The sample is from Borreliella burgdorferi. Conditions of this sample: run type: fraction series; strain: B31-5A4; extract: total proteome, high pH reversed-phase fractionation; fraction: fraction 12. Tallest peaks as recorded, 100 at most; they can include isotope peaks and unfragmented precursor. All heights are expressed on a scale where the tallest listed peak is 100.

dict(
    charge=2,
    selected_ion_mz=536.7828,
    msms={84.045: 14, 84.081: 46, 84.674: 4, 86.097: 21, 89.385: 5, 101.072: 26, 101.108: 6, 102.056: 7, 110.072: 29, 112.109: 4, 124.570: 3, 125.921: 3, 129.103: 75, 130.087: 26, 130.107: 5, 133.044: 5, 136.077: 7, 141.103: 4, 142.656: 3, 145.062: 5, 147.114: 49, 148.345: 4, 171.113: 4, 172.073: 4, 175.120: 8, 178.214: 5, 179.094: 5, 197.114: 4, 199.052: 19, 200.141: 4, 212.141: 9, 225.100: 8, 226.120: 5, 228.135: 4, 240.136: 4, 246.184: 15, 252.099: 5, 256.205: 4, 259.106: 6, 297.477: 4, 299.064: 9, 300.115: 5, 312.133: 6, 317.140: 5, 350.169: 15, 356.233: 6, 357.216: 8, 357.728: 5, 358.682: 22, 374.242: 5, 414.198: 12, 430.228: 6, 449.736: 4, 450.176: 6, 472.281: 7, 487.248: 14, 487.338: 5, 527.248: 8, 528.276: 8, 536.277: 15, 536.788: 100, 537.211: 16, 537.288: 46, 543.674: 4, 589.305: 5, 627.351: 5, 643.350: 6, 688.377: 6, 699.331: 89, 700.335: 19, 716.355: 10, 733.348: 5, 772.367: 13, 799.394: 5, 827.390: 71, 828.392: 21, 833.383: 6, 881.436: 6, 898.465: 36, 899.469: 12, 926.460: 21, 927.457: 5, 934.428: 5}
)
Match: no confident match
Neutral mass: 1071.551 Da